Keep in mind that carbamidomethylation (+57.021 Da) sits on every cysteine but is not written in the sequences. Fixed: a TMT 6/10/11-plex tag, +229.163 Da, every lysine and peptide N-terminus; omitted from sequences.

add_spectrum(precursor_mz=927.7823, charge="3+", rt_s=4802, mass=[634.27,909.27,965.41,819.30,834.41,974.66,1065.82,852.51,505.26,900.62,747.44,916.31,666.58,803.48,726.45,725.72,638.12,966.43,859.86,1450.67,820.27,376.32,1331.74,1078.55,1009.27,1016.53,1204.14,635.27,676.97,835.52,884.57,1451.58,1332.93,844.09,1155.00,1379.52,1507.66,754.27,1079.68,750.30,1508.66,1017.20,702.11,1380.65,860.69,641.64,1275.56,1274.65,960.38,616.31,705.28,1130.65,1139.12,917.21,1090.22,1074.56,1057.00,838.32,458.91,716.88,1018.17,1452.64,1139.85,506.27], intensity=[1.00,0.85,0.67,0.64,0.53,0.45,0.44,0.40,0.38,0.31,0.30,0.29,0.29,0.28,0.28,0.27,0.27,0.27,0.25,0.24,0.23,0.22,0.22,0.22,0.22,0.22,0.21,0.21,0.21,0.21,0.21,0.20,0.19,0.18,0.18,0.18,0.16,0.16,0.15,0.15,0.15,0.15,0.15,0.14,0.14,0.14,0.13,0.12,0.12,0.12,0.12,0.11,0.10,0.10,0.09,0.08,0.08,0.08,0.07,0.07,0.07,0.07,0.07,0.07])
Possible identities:
- QM(ox)NMS(ph)PPPGNAGPVIMSIEEK (prob. 0.60)
- QMNM(ox)S(ph)PPPGNAGPVIMSIEEK (prob. 0.40)
Localization is not certain.
Peaks accounted for (best match): y1 at 376.32, y2 or b2 at 505.26, y3-18 at 616.31, y3 at 634.27, y3+i at 635.27, y9^2 at 638.12, y10^2 at 666.58, b11-98^2 at 676.97, y11^2 at 702.11, b12-98^2 at 705.28, b11-18^2 at 716.88, b11^2 at 725.72, y4 at 747.44, b4 at 750.30, b12^2 at 754.27, b14-98^2 at 803.48, b5-98 at 819.30, b5-98+i at 820.27, y5 at 834.41, y5+i at 835.52, b14^2 at 852.51, b15-98^2 at 859.86, y15^2 at 884.57, b15^2 at 909.27, b6-98 at 916.31, b6-98+i at 917.21, y6 at 965.41, y6+i at 966.43, b16^2 at 974.66, y17^2 at 1016.53, b18^2 at 1074.56, y7 at 1078.55, y7+i at 1079.68, b19-98^2 or y19-98^2 at 1090.22, y19^2 or b19^2 at 1139.12, b20-98^2 at 1155.00, y9 at 1274.65, y10 at 1331.74, y10+i at 1332.93, b10 at 1379.52, b10+i at 1380.65, b11 at 1450.67, b11+i at 1451.58, b12 at 1507.66, b12+i at 1508.66

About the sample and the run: The sample was prepared from Homo sapiens. Sample details: strain: HEK293T; material: cells; extract: phosphopeptide enrichment (Fe-NTA); fraction: 6. The proteins were cleaved with trypsin. MS2 spectra: CID, acquired on Orbitrap Fusion Lumos. MS2 resolution: low (0.5 m/z tolerance).